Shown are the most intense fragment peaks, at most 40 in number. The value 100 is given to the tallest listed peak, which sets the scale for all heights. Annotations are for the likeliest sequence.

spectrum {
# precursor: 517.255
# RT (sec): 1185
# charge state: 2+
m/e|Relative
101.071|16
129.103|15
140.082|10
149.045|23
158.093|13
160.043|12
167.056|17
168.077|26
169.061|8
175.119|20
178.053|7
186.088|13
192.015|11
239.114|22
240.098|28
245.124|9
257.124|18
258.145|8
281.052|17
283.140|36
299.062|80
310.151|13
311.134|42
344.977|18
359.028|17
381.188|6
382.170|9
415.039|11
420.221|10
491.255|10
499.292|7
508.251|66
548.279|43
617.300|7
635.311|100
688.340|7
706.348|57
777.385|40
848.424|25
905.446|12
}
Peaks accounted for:
  175.119 y1
  420.221 y4
  491.255 y5
  548.279 y6
  635.311 y7
  706.348 y8
  777.385 y9
  848.424 y10
  905.446 y11
  186.088 b2
  257.124 b3
  245.124 y2-NH3
  617.300 y7-H2O
  688.340 y8-H2O
  168.077 b2-H2O
  169.061 b2-NH3
  239.114 b3-H2O
  240.098 b3-NH3
  310.151 b4-H2O
  311.134 b4-NH3
  381.188 b5-H2O
  382.170 b5-NH3
  101.071 a1
  158.093 a2
  508.251 prec-H2O++
Best match: QGAAASGASASR (prob. 99%)
Mods: none
Molecular formula: C39H68N16O17
Monoisotopic mass: 1032.4948 Da
Share of listed intensity explained: 68%
Cleavages seen: 9 of 11
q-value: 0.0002
Protein match: DNA mismatch repair protein Msh6 (Msh6, P54276)
Location: 30-41
Protein's organism: Mus musculus
Neutral mass: 1032.495 Da

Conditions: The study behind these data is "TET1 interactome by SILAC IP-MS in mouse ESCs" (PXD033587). Taxonomy: Mus musculus. Conditions of this sample: material: embryonic stem cells; silac mix: Tet1 FLAG IP (light) vs empty vector IP (heavy). Proteolysis: trypsin. Fragmentation was carried out by HCD, with LTQ Orbitrap Velos as the instrument.